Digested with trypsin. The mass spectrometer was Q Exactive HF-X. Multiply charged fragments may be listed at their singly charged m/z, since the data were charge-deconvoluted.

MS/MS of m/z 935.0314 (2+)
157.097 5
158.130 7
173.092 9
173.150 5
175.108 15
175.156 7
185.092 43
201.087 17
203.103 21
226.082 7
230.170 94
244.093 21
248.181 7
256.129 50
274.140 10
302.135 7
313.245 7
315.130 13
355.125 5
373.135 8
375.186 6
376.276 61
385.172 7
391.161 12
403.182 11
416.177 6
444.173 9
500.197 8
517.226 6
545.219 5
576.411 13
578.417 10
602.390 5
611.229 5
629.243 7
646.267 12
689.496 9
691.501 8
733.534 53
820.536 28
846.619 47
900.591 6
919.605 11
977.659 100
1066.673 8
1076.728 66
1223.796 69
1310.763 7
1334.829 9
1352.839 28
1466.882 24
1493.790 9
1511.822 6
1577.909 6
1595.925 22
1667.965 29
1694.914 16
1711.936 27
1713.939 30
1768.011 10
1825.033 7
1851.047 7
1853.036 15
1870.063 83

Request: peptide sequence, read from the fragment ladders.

The precursor sits at m/z 935.0314 with charge 2+, so the neutral mass is 1868.048 Da.

y series | from C-terminus | start H2O + H+ (19.018):
y1 376.276: +357.258 = K(+229.16)
y2 733.534: +357.258 = K(+229.16)
y3 846.619: +113.085 = L/I
y4 977.659: +131.040 = M
y5 1076.728: +99.069 = V
y6 1223.796: +147.068 = F
y7 1352.839: +129.043 = E
y8 1466.882: +114.043 = N
y9 1595.925: +129.043 = E
y11 1768.011: +172.086 = possibly A + T
MH+ exceeds the last y ion by 101.04, corresponding to T

b ladder (N-terminus first), start = proton (1.007):
b2 203.103: +202.096 = possibly A + M, or T + T
b3 274.140: +71.037 = A
b4 403.182: +129.042 = E
b5 517.226: +114.044 = N
b6 646.267: +129.041 = E
b? 1493.790: +847.523 = residues not identified by this step
End of the b ladder to MH+ - H2O: 357.25 = K(+229.16)

Joining the ladders at b 203.103 and y 1768.011: 101.05 = T

The peptide matched here is TTAENEFVMLK(+229.16)K(+229.16); its mass is calculated as 1868.048 Da. Note that the steps do not separate L from I.

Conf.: 0.99
Explained peaks:
977.659 y4
230.170 tag ion
1223.796 y6
1076.728 y5
376.276 y1
733.534 y2
256.129 b3-18
846.619 y3
185.092 b2-18
1352.839 y7
1466.882 y8
1595.925 y9
203.103 b2
244.093 internal EN
201.087 internal AE
175.108 a2
315.130 internal AEN
391.161 internal NEF
646.267 b6
403.182 b4
274.140 b3
1768.011 y11
1334.829 y7-18
173.092 internal TA
444.173 internal AENE
1493.790 b11
500.197 b5-17
373.135 internal ENE
385.172 b4-18
629.243 b6-17
226.082 internal EN-18
302.135 internal TAE
517.226 b5
375.186 a4
416.177 internal TAEN
1577.909 y9-18
602.390 internal MLK(+229.16)
355.125 internal ENE-18